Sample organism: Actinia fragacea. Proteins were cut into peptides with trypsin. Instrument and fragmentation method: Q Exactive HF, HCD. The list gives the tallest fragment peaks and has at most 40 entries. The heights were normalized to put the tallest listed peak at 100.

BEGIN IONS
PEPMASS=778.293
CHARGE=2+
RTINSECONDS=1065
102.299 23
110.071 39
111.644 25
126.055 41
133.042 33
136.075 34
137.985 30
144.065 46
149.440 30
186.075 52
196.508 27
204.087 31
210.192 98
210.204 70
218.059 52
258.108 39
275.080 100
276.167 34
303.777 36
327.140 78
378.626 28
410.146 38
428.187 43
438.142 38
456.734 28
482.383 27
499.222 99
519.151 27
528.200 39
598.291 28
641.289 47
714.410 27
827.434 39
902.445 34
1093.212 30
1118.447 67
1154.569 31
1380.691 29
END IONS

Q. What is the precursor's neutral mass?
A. By the relation M = (m/z − 1.00728) × 2, M is 1554.571 Da.

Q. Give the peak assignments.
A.
327.140: y3
428.187: y4
499.222: y5
598.291: y6
1118.447: y11
218.059: b2
275.080: b3
438.142: b4
133.042: a1
410.146: a4
110.071: immonium H
136.075: immonium Y

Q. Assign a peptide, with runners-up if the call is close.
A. C(+57.02)GGYC(+57.02)DSSAVATHGN
How sure: near certain